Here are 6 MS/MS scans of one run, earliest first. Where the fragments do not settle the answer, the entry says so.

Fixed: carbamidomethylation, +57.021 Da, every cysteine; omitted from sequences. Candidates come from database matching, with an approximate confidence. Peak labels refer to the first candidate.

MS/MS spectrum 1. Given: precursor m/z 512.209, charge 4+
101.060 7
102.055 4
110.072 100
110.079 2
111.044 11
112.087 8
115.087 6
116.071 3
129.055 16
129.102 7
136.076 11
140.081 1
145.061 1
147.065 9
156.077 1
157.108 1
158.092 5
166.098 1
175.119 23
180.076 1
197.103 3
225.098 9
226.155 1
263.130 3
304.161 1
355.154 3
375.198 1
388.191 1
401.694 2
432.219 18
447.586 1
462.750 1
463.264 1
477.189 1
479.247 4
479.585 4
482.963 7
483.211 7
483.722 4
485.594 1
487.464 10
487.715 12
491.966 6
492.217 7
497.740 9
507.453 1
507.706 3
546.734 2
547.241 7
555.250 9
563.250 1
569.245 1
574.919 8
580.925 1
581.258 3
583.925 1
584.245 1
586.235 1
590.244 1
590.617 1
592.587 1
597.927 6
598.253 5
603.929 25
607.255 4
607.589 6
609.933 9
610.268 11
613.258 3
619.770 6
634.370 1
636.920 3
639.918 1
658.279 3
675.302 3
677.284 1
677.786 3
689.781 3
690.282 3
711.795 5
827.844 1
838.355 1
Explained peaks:
| m/z | ion |
|---|---|
| 175.119 | y1 |
| 304.161 | y2 |
| 375.198 | y3 |
| 432.219 | y4 |
| 547.241 | y5 |
| 675.302 | y6 |
| 225.098 | b2 |
| 263.130 | b5^2 |
| 157.108 | y1-H2O |
| 158.092 | y1-NH3 |
| 658.279 | y6-NH3 |
| 586.235 | y9-H2O^2 |
| 355.154 | b7-H2O^2 |
| 477.189 | b9-H2O^2 |
| 197.103 | a2 |
| 487.464 | precursor-H3PO4^4 |
| 507.453 | precursor-H2O^4 |
| 507.706 | precursor-NH3^4 |
| 145.061 | internal-SG |
| 388.191 | internal-SGSR |
| 102.055 | imm(E) |
| 110.072 | imm(H) |
| 112.087 | imm(R-NH3) |
| 136.076 | imm(Y) |
| 487.715 | precursor-H3PO4^4 M+1 |
Hits: {"HSGSRSDEDRY[Phospho]QN[Deamidated]GAER isolated at M+1": "60%"}

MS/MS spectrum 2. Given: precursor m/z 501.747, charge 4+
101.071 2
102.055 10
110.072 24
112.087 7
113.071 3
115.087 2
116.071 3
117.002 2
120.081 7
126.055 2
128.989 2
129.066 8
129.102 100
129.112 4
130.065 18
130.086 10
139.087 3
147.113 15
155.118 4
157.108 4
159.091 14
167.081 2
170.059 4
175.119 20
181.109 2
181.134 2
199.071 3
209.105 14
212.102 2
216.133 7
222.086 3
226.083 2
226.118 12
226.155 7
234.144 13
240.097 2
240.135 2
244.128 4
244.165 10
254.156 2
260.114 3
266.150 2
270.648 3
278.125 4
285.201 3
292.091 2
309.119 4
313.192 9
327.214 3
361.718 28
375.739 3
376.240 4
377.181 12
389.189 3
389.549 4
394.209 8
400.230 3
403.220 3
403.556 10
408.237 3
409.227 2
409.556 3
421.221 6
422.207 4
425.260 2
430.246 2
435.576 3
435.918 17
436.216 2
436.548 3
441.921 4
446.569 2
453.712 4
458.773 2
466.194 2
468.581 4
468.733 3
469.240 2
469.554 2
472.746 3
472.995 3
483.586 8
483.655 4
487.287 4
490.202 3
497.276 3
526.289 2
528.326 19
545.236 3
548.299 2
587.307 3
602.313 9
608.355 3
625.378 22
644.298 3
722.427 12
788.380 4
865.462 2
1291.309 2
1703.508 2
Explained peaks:
| m/z | ion |
|---|---|
| 147.113 | y1 |
| 528.326 | y4 |
| 625.378 | y5 |
| 313.192 | y5^2 |
| 722.427 | y6 |
| 361.718 | y6^2 |
| 408.237 | y10^3 |
| 129.102 | y1-H2O |
| 130.086 | y1-NH3 |
| 608.355 | y5-NH3 |
| 240.097 | b2-NH3 |
| 101.071 | a1 |
| 102.055 | imm(E) |
| 112.087 | imm(R-NH3) |
| 129.112 | imm(R) |
Hits: {"QQS[Phospho]IEDKEDKPPPRQK isolated at M+1": "90%"}
Mods: phosphorylation on S3
Formula: C81H136N25O32P
Species: Homo sapiens
Order taken from the database: Q1-D6, K7-K10, P13-Q15

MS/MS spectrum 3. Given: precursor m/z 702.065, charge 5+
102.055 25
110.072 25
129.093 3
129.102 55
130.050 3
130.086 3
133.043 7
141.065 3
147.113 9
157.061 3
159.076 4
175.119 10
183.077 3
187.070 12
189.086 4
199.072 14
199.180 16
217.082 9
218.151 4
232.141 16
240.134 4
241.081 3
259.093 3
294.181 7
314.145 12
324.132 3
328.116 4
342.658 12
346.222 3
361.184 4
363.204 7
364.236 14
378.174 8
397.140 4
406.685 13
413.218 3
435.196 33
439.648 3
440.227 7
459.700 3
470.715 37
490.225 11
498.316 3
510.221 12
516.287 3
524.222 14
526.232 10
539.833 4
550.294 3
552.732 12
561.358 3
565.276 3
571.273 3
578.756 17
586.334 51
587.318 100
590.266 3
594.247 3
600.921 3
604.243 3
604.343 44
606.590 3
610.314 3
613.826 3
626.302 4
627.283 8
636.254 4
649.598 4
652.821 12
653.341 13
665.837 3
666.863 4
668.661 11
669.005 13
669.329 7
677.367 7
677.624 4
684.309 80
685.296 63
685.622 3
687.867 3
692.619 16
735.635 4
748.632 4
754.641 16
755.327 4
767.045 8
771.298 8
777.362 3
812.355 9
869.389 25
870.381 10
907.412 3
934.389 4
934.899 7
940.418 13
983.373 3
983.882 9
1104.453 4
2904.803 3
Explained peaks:
| m/z | ion |
|---|---|
| 175.119 | y1 |
| 232.141 | y2 |
| 361.184 | y3 |
| 490.225 | y4 |
| 627.283 | y5 |
| 314.145 | y5^2 |
| 684.309 | y6 |
| 342.658 | y6^2 |
| 378.174 | y7^2 |
| 812.355 | y8 |
| 406.685 | y8^2 |
| 869.389 | y9 |
| 435.196 | y9^2 |
| 940.418 | y10 |
| 470.715 | y10^2 |
| 578.756 | y12^2 |
| 364.236 | b3 |
| 550.294 | b5 |
| 526.232 | y11-H2O^2 |
| 346.222 | b3-H2O |
| 199.180 | a2 |
| 324.132 | internal-HGE |
| 102.055 | imm(E) |
| 110.072 | imm(H) |
| 133.043 | imm(C(cam)) |
Hits: {"LIHGEDS[Phospho]DSEGEEEGRGSS[Phospho]GCSEAGGAGHEEGR isolated at M+2": "25%", "LIHGEDS[Phospho]DSEGEEEGRGS[Phospho]SGCSEAGGAGHEEGR isolated at M+2": "20%", "LIHGEDSDS[Phospho]EGEEEGRGSS[Phospho]GCSEAGGAGHEEGR isolated at M+2": "10%", "LIHGEDS[Phospho]DS[Phospho]EGEEEGRGSSGCSEAGGAGHEEGR isolated at M+2": "10%"}
The doubt is over which residue is modified.

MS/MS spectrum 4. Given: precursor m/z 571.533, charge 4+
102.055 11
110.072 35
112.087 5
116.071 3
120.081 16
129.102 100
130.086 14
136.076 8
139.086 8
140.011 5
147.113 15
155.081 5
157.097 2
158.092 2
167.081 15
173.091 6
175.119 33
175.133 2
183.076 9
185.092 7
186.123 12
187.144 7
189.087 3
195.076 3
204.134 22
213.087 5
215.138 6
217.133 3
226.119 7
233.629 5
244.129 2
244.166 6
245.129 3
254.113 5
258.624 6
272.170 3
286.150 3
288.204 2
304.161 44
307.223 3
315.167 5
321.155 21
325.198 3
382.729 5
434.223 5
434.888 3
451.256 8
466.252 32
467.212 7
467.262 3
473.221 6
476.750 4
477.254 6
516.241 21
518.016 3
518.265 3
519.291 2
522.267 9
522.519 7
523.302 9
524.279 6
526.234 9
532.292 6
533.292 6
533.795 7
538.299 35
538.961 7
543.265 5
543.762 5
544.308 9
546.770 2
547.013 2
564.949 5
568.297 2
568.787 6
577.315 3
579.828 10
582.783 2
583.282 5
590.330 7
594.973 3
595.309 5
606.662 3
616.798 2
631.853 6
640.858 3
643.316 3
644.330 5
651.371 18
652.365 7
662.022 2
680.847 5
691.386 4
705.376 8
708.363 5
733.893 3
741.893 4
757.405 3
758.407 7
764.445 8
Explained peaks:
| m/z | ion |
|---|---|
| 175.119 | y1 |
| 466.252 | y4 |
| 233.629 | y4^2 |
| 651.371 | y6 |
| 764.445 | y7 |
| 382.729 | y7^2 |
| 451.256 | y8^2 |
| 579.828 | y11^2 |
| 758.407 | y14^2 |
| 577.315 | y16^3 |
| 158.092 | y1-NH3 |
| 183.076 | b2-H2O |
| 102.055 | a1 |
| 173.091 | a2 |
| 110.072 | imm(H) |
| 112.087 | imm(R-NH3) |
Hits: {"EAS[Phospho]PSTLNDKSGLHLGKPGHR isolated at M+2": "55%", "EASPS[Phospho]TLNDKSGLHLGKPGHR isolated at M+2": "25%", "EASPST[Phospho]LNDKSGLHLGKPGHR isolated at M+2": "5%"}
The doubt is over which residue is modified.
Species: Homo sapiens

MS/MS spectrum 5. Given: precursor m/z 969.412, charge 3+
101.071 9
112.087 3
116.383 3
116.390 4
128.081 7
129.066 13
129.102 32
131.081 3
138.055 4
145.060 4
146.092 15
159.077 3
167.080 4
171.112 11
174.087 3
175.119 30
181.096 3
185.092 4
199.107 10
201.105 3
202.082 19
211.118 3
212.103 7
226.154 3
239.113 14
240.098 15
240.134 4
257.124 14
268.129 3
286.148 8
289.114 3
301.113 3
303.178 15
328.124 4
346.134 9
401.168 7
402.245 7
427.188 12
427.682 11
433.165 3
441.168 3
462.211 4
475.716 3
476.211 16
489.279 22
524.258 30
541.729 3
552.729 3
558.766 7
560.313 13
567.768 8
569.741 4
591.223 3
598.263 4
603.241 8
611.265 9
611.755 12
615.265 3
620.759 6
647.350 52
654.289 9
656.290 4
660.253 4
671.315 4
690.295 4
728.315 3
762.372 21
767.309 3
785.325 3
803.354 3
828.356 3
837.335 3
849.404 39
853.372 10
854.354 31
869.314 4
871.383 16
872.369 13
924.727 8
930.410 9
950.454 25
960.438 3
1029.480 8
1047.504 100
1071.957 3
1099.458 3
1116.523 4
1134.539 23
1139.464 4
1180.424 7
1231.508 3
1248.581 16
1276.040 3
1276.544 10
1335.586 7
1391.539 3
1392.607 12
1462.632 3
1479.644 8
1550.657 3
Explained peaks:
| m/z | ion |
|---|---|
| 175.119 | y1 |
| 303.178 | y2 |
| 402.245 | y3 |
| 489.279 | y4 |
| 560.313 | y5 |
| 647.350 | y6 |
| 762.372 | y7 |
| 849.404 | y8 |
| 950.454 | y9 |
| 1047.504 | y10 |
| 524.258 | y10^2 |
| 1134.539 | y11 |
| 567.768 | y11^2 |
| 1248.581 | y12 |
| 1479.644 | y15 |
| 257.124 | b2 |
| 671.315 | b6 |
| 286.148 | y2-NH3 |
| 1029.480 | y10-H2O |
| 1116.523 | y11-H2O |
| 558.766 | y11-H2O^2 |
| 1462.632 | y15-NH3 |
| 960.438 | y20-NH3^2 |
| 239.113 | b2-H2O |
| 240.098 | b2-NH3 |
| 441.168 | b4-NH3 |
| 654.289 | b6-NH3 |
| 785.325 | b7-NH3 |
| 871.383 | b8-H3PO4 |
| 1099.458 | b10-H3PO4 |
| 1180.424 | b10-NH3 |
| 101.071 | a1 |
| 131.081 | internal-GT-CO |
| 145.060 | internal-SG |
| 159.077 | internal-GT |
| 167.080 | internal-SP-H2O |
| 171.112 | internal-PT-CO |
| 174.087 | internal-NS-CO |
| 181.096 | internal-PT-H2O |
| 185.092 | internal-SP |
| 199.107 | internal-PT |
| 202.082 | internal-NS |
| 289.114 | internal-SNS |
| 346.134 | internal-SGSN |
| 401.168 | internal-PTSD |
| 112.087 | imm(R-NH3) |
Hits: {"QQNSGRMS[Phospho]PMGTASGSNSPTSDSASVQR isolated at M+1": "85%", "QQNSGRMSPMGT[Phospho]ASGSNSPTSDSASVQR isolated at M+1": "5%"}
The doubt is over which residue is modified.
Mods: phosphorylation on S8
Formula: C108H182N39O49PS2
Species: Homo sapiens
Order taken from the database: N3-R6, M7-A13, S14-S16

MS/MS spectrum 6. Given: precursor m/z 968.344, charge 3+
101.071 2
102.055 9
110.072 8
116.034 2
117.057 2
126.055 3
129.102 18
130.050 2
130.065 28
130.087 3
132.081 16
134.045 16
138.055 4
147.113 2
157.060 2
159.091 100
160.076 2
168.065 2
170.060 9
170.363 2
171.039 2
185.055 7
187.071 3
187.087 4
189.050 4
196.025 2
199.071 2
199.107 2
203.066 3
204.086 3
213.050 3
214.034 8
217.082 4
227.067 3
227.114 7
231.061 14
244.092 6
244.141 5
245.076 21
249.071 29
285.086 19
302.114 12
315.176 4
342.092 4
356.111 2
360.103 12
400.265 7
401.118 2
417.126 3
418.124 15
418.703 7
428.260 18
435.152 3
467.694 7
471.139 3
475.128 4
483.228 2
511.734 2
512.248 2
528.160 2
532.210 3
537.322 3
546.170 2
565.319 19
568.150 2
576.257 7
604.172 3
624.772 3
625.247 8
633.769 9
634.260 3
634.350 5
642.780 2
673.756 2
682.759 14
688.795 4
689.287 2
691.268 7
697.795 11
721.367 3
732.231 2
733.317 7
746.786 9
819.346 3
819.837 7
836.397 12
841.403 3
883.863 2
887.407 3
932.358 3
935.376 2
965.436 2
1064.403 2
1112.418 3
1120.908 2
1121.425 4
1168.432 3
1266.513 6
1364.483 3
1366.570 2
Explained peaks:
| m/z | ion |
|---|---|
| 134.045 | y1 |
| 249.071 | y2 |
| 435.152 | y3 |
| 244.141 | b2 |
| 315.176 | b3 |
| 428.260 | b4 |
| 565.319 | b5 |
| 819.346 | b7 |
| 467.694 | b8^2 |
| 532.210 | b9^2 |
| 625.247 | b11^2 |
| 682.759 | b12^2 |
| 746.786 | b13^2 |
| 1112.418 | b20^2 |
| 116.034 | y1-H2O |
| 231.061 | y2-H2O |
| 227.114 | b2-NH3 |
| 634.350 | b6-H3PO4 |
| 721.367 | b7-H3PO4 |
| 836.397 | b8-H3PO4 |
| 418.703 | b8-H3PO4^2 |
| 965.436 | b9-H3PO4 |
| 483.228 | b9-H3PO4^2 |
| 511.734 | b10-H3PO4^2 |
| 576.257 | b11-H3PO4^2 |
| 1266.513 | b12-H3PO4 |
| 633.769 | b12-H3PO4^2 |
| 673.756 | b12-H2O^2 |
| 697.795 | b13-H3PO4^2 |
| 733.317 | b14-H3PO4^2 |
| 883.863 | b17-H3PO4^2 |
| 1120.908 | b21-H3PO4^2 |
| 400.265 | a4 |
| 537.322 | a5 |
| 185.055 | internal-SD-H2O |
| 187.071 | internal-EG |
| 203.066 | internal-SD |
| 217.082 | internal-DE-CO |
| 227.067 | internal-DE-H2O |
| 244.092 | internal-DQ |
| 245.076 | internal-DE |
| 302.114 | internal-WD |
| 342.092 | internal-DED-H2O |
| 360.103 | internal-DED |
| 417.126 | internal-GDED |
| 475.128 | internal-DEDD |
| 101.071 | imm(Q) |
| 102.055 | imm(E) |
| 110.072 | imm(H) |
| 159.091 | imm(W) |
Hits: {"SRAIHS[Phospho]SDEGEDQAGDEDEDDEWDD isolated at M+1": "70%", "SRAIHSS[Phospho]DEGEDQAGDEDEDDEWDD isolated at M+1": "30%"}
The doubt is over which residue is modified.
Species: Homo sapiens

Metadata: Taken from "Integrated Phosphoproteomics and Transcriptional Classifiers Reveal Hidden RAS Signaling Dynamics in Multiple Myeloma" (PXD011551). The sample was prepared from Homo sapiens. Cells lysed in guanidine HCl, trypsin digested, desalted on C18, phosphopeptides enriched by Fe3+-IMAC; nanoLC 3.5 h gradient on C18, Q Exactive Plus, data-dependent HCD, label-free. Sample conditions: health: multiple myeloma; strain: AMO-1; extract: phosphopeptide enrichment (Fe3+-IMAC). Peptides were generated by digestion with trypsin. Instrument = Q Exactive Plus; fragmentation = HCD.